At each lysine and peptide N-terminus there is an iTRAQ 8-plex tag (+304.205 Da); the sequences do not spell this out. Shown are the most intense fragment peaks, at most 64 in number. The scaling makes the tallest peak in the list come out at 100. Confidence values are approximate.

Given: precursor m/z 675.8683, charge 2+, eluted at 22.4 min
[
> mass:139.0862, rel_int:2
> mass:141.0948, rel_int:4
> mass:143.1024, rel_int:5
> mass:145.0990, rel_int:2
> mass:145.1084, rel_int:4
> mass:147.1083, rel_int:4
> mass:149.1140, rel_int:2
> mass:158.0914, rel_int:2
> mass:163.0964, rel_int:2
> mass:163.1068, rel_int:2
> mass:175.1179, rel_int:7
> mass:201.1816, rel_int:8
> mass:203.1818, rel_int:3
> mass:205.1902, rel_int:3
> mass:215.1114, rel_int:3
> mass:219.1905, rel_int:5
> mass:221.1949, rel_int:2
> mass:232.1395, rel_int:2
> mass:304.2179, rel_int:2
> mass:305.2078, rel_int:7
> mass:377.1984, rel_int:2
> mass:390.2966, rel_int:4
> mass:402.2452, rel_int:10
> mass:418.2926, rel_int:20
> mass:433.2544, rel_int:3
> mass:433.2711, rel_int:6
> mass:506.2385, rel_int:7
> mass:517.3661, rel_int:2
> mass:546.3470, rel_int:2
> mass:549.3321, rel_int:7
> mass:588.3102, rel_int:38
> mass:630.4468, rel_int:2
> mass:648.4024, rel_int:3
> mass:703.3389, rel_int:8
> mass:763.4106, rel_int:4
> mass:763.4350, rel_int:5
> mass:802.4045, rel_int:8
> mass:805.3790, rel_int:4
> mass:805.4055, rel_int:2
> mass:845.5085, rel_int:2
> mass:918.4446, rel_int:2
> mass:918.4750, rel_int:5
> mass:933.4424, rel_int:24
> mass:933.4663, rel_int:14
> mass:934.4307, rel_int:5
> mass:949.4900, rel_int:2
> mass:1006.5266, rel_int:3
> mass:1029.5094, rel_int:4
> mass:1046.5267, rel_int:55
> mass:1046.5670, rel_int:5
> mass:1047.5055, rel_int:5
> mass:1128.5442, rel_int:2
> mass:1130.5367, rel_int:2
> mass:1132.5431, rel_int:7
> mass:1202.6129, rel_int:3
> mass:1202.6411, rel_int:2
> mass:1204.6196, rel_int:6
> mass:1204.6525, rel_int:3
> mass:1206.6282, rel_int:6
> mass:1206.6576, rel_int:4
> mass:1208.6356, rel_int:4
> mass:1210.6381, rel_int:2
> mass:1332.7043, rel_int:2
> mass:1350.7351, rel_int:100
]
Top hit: IMVDGEGIGR (99%)
Mods: only the fixed ones
Error: -4.4 ppm
Explained intensity: 52%
Cleavages seen: 8 of 9
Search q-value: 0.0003
From protein: NADH dehydrogenase (TEU_02010, A0A097QRV8)
Protein positions: 307-316
Taxon: Thermococcus eurythermalis
Order taken from the database: G5-E6
Marked peaks: 158.0914 y1-NH3, 175.1179 y1, 215.1114 y2-NH3, 232.1395 y2, 390.2966 a1, 402.2452 y4, 418.2926 b1, 549.3321 b2, 588.3102 y6, 648.4024 b3, 703.3389 y7, 763.4350 b4, 802.4045 y8, 933.4424 y9, 949.4900 b6, 1006.5266 b7, 1350.7351 precursor

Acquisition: Source species: Thermococcus eurythermalis. Sample details: strain: A501; material: cells; medium: Thermococcales rich medium; genome: CP008887-CP008888. The digesting enzyme was trypsin. Spectra were acquired on TripleTOF 5600.